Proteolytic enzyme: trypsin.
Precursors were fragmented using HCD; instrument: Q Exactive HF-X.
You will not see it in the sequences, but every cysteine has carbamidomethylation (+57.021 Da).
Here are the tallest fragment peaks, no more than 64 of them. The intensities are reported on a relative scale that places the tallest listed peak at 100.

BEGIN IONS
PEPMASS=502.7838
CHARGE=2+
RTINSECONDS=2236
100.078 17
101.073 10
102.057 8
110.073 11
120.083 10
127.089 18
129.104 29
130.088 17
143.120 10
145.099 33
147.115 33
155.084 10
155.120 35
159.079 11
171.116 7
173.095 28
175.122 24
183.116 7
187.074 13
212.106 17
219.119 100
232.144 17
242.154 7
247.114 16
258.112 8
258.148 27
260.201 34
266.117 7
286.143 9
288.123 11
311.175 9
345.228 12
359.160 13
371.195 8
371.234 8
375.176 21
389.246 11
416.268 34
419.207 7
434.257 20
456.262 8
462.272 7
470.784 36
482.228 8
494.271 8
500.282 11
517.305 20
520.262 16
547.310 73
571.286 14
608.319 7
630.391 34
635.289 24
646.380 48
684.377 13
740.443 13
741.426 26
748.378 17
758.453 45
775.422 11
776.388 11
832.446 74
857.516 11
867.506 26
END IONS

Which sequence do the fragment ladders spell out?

A precursor at m/z 502.7838 with charge 2+ means a neutral mass of 1003.553 Da.

Beginning at water plus a proton (19.018), read the y ions from the C-terminus:
y1 147.115: +128.097 = K
y2 260.201: +113.086 = L/I
y3 389.246: +129.045 = E
y4 517.305: +128.059 = Q
y5 630.391: +113.086 = L/I
y6 758.453: +128.062 = Q
y7 857.516: +99.063 = V
The whole peptide (MH+) lies 147.04 above the last y ion, matching M(+15.99)

b ladder, starting at 1.007 for a proton, read from the N-terminus:
b2 247.114: +246.107 = a gap that could be M(+15.99) + V
b3 375.176: +128.062 = Q

So the match is M(ox)VQIQELK, and its mass works out to 1003.537 Da. These steps cannot tell L from I.

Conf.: 0.99
Fragment ions: 219.119 a2 | 758.453 y6 | 470.784 precursor-CH4SO²⁺ | 630.391 y5 | 260.201 y2 | 147.115 y1 | 129.104 y1-H2O | 741.426 y6-NH3 | 375.176 b3 | 517.305 y4 | 130.088 y1-NH3 | 247.114 b2 | 740.443 y6-H2O | 500.282 y4-NH3 | 389.246 y3 | 857.516 y7 | 101.073 immonium Q | 311.175 b3-CH4SO | 371.195 internal IQE | 102.057 immonium E | 494.271 precursor-NH3²⁺ | 371.234 y3-H2O | 183.116 b2-CH4SO
Likely also present: ATGEVMAIGR, 2+, precursor 502.77. Ions: 173.095 b2 | 175.122 y1 | 232.144 y2 | 345.228 y3 | 359.160 b4 | 416.268 y4 | 547.310 y5 | 646.380 y6 | 775.422 y7 | 832.446 y8